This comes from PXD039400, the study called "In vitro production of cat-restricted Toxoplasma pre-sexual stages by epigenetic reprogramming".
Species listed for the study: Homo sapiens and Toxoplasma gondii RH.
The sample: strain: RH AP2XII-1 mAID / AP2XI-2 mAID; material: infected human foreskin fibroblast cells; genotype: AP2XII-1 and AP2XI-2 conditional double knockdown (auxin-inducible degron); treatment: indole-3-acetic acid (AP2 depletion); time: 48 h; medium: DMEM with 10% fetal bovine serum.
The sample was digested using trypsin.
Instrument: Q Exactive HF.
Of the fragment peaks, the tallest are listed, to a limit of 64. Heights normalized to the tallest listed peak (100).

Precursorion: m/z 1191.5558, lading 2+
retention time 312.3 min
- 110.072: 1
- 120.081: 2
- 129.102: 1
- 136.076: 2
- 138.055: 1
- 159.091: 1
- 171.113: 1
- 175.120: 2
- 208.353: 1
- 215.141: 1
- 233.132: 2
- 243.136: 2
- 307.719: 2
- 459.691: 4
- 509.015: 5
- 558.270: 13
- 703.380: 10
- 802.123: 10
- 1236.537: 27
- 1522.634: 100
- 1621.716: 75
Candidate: GLVTFGWVANTAEEFSDGYYR
Reliability: 0.90
Mods: none; Monoisotopic mass: 2381.0964 Da; Explained intensity: 74%; Cleavages seen: 5 of 20; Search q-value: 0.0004; Species: Toxoplasma gondii
Peak assignments: 120.081: imm(F); 136.076: imm(Y); 159.091: imm(W); 171.113: b2; 175.120: y1; 558.270: y4; 1522.634: y13; 1621.716: y14